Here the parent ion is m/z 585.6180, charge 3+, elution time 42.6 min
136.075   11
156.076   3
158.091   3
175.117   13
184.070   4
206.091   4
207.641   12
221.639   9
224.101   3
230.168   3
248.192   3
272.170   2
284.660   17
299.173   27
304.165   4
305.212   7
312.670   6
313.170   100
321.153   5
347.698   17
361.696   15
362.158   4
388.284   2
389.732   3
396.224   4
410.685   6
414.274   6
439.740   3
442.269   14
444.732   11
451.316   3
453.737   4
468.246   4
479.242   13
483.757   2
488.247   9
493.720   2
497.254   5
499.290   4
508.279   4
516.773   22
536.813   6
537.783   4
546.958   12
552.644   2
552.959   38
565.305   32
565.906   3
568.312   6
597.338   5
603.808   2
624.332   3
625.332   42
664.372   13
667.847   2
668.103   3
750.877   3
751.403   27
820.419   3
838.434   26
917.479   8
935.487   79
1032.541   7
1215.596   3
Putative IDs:
#1 (tmtpro)-HGGS(ph)Y(ph)VAAPK(tmtpro) [85%]
#2 another sequence or form [15%]
Mods: a TMTpro tag on the N-terminus, phosphorylation on S4, phosphorylation on Y5 and a TMTpro tag on K10
Chemical formula: C60[13C]14H119N15[15N]4O25P2
Calculated mass: 1753.8451 Da
Precursor error: -7.3 ppm
Explained intensity: 37%
Backbone bonds with an ion: 4 of 9
Protein's organism: Bos taurus
Precursor neutral mass: 1753.832 Da
Ions assigned: Imm-Y at 136.075 | b1^2 at 221.639 | cleaved tag at 305.212 | b4-98^2 at 313.170 | b4^2 at 362.158 | a1 at 414.274 | b1 at 442.269 | y1 at 451.316 | b2 at 499.290 | y6^2 at 516.773 | prec-98^3 at 552.959 | b4-98 at 625.332 | y6 at 1032.541 | y9-98 at 1215.596

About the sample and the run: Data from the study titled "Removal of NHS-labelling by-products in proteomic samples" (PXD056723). Organisms in this study: Homo sapiens and Bos taurus. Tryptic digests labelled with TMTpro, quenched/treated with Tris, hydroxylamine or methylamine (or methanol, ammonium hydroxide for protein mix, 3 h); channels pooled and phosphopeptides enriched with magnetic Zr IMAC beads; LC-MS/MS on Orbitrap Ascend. The protease here was trypsin. Setup: Orbitrap Ascend, HCD.